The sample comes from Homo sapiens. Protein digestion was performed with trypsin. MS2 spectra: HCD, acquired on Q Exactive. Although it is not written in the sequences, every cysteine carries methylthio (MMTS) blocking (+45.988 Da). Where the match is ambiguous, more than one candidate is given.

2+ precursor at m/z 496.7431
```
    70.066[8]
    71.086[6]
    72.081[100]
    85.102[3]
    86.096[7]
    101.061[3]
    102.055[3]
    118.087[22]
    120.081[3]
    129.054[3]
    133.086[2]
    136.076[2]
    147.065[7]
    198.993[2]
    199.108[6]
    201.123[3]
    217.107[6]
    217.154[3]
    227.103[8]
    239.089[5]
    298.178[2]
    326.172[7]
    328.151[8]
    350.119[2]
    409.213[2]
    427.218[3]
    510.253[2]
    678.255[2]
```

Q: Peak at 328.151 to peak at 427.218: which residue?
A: gap=99.067; residue=valine (V); residue mass=99.068

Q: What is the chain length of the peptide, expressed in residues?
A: A total of 9 residues.

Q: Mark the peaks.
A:
70.066  imm P
72.081  imm V
102.055  imm E
118.087  y1
199.108  b2
201.123  int. VT
217.154  y2
227.103  int. PE
326.172  int. PEV
328.151  b3
350.119  int. VTC
427.218  b4
510.253  b5-H2O

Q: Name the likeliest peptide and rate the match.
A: {"TPEVTCVVV": 0.99}

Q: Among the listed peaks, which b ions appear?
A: b2, b3 and b4.

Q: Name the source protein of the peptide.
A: Immunoglobulin gamma-1 heavy chain (P0DOX5), residues 258 to 266; it is shared, with other genes numbering 4.

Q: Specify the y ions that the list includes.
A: y1 and y2.

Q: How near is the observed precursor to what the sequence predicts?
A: That is an error of -0.2 ppm, since the calculated m/z is 496.7432.